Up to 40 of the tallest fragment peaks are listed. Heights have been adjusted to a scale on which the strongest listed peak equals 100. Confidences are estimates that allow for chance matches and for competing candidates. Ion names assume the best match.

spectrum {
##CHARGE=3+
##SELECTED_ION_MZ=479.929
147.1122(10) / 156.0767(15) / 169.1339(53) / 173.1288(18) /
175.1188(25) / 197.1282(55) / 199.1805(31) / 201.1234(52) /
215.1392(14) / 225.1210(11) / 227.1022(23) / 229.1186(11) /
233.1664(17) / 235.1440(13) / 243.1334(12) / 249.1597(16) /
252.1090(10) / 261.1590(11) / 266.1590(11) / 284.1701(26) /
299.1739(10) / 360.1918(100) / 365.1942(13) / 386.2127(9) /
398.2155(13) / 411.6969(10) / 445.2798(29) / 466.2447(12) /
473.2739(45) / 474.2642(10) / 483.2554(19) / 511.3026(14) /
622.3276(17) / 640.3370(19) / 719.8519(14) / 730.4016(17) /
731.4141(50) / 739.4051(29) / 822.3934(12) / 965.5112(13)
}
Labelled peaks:
* 147.11 = y(1)
* 284.17 = y(2)
* 398.22 = y(3)
* 511.30 = y(4)
* 640.34 = y(5)
* 739.41 = y(6)
* 965.51 = y(8)
* 483.26 = y(8)^2
* 197.13 = b(2)
* 360.19 = b(3)
* 473.27 = b(4)
* 266.16 = y(2)-H2O
* 622.33 = y(5)-H2O
* 169.13 = a(2)
* 445.28 = a(4)
* 201.12 = int(EV-CO)
* 215.14 = int(EL-CO)
* 225.12 = int(EL-H2O)
* 227.10 = int(PE)
* 229.12 = int(EV)
* 243.13 = int(EL)
* 252.11 = int(NH)
* 365.19 = int(LNH)
What it could be:
1. PVYIPEVELNHK - 99%
Modified residues: none; Bond coverage: 9 of 11; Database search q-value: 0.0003; From protein: E3 ubiquitin/ISG15 ligase TRIM25 (TRIM25, Q14258); Protein positions: 321-332; Measured neutral mass: 1436.765 Da; Order not shown by the fragments: P1-V2, P5-E6

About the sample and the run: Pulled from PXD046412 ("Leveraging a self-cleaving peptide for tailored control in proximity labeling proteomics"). The sample was sourced from Homo sapiens. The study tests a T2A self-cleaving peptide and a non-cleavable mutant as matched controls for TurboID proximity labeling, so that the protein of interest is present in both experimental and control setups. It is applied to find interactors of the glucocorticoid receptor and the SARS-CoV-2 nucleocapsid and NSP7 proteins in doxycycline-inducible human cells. Sample conditions: material: cells; extract: streptavidin pull-down of biotinylated proteins. Cleavage enzyme: trypsin. The data come from Q Exactive HF. Fragment m/z values are singly charged equivalents where a charge could be assigned, and as recorded otherwise.